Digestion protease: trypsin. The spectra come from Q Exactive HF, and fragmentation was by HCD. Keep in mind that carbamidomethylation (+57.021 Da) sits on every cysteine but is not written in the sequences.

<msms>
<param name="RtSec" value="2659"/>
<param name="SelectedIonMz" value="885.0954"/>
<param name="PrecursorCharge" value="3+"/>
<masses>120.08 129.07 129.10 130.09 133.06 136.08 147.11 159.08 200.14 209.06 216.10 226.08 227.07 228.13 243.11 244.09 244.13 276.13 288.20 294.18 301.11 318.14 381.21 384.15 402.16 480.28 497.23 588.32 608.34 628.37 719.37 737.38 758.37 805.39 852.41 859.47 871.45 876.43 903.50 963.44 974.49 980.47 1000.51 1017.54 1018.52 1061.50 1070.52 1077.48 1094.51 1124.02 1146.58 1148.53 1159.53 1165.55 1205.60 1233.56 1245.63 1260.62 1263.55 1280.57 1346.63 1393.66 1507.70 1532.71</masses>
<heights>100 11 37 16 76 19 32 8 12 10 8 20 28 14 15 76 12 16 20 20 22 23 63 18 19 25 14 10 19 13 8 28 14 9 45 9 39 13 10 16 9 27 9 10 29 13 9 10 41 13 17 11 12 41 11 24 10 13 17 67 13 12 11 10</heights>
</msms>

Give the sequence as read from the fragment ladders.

At charge 3+, a precursor m/z of 885.0954 gives a neutral mass of 2652.264 Da.

The y series is read from the C-terminus and starts from water plus a proton (19.018):
y1 147.11: +128.09 = K
y2 294.18: +147.07 = F
y3 381.21: +87.03 = S
y4 480.28: +99.07 = V
y5 608.34: +128.06 = Q
y6 737.38: +129.04 = E
y7 852.41: +115.03 = D
y8 980.47: +128.06 = Q
y9 1094.51: +114.04 = N
y10 1165.55: +71.04 = A
y11 1280.57: +115.02 = D
y12 1393.66: +113.09 = L/I
y13 1507.70: +114.04 = N
MH+ minus the last y ion: 1145.57 = residues not identified by this step

b series, reading in from the N-terminus, initial value a proton (1.007):
b2 244.09: +243.08 = possibly D + Q, or E + N, or G + W
b3 301.11: +57.02 = G
b4 402.16: +101.05 = T
b? 758.37: +356.21 = residues not identified by this step
b? 871.45: +113.08 = L/I
b? 1018.52: +147.07 = F
b? 1146.58: +128.06 = Q
b? 1260.62: +114.04 = N

The steps fix (243.08 Da)GT(356.21 Da)LFQNLDANQDEQVSFK, where a mass stands for residues that they leave open. Mass does not tell L from I, so L stands for either.

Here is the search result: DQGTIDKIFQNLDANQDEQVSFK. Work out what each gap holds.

243.08 Da is DQ, whose residues add up to 243.086.
356.21 Da is IDK, whose residues add up to 356.206.
Its calculated mass is 2652.267 Da, and the precursor gives 2652.264.

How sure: 99%
Peak identities:
120.08	F immonium
129.10	y1-H2O
130.09	y1-NH3
147.11	y1
159.08	int GT
200.14	int NL-CO
216.10	a2
226.08	b2-H2O
227.07	b2-NH3
228.13	int NL
243.11	int QN
244.09	b2
244.13	int DK
276.13	int FQ
294.18	y2
301.11	b3
381.21	y3
384.15	b4-H2O
402.16	b4
480.28	y4
497.23	b5-H2O
608.34	y5
719.37	y6-H2O
737.38	y6
758.37	b7
852.41	y7
871.45	b8
963.44	y8-NH3
980.47	y8
1000.51	b9-H2O
1018.52	b9
1061.50	y18-NH3²⁺
1077.48	y9-NH3
1094.51	y9
1146.58	b10
1165.55	y10
1205.60	y21²⁺
1260.62	b11
1263.55	y11-NH3
1280.57	y11
1393.66	y12
1507.70	y13